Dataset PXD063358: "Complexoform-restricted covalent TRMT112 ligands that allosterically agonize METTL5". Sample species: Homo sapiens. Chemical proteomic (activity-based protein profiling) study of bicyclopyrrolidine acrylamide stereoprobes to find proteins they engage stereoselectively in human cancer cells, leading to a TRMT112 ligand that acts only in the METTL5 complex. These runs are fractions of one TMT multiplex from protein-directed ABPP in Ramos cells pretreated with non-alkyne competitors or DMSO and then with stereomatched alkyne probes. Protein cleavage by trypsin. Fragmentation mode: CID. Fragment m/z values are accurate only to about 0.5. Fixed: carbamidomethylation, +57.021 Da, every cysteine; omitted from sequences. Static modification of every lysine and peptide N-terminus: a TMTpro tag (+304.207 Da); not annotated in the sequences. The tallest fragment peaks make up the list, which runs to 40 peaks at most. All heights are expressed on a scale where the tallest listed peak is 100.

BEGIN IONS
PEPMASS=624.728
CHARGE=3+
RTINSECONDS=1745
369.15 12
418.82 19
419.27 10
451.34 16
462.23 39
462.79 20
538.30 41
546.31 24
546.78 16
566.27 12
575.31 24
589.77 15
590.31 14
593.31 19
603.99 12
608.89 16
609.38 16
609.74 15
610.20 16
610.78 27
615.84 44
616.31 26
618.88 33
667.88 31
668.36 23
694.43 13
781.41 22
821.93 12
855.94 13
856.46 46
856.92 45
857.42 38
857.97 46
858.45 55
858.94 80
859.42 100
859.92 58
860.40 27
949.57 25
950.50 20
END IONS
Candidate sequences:
* KVSPASGVSK | very strong
Modified residues: only the fixed ones
Molecular formula: C65[13C]21H149N15[15N]6O23
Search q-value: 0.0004
Protein: Transcription termination factor 2 (TTF2, Q9UNY4)
Residues: 394-403
Species: Homo sapiens
Neutral mass: 1871.162 Da
Order not fixed by the main ion series: P4-A5, G7-V8
What each peak is: 451.34: y1 | 538.30: y2 | 694.43: y4 | 781.41: y5 | 949.57: y7 | 369.15: b1++ | 418.82: b2++ | 462.23: b3++ | 546.31: b5++ | 589.77: b6++ | 667.88: b8++ | 609.38: b7-H2O++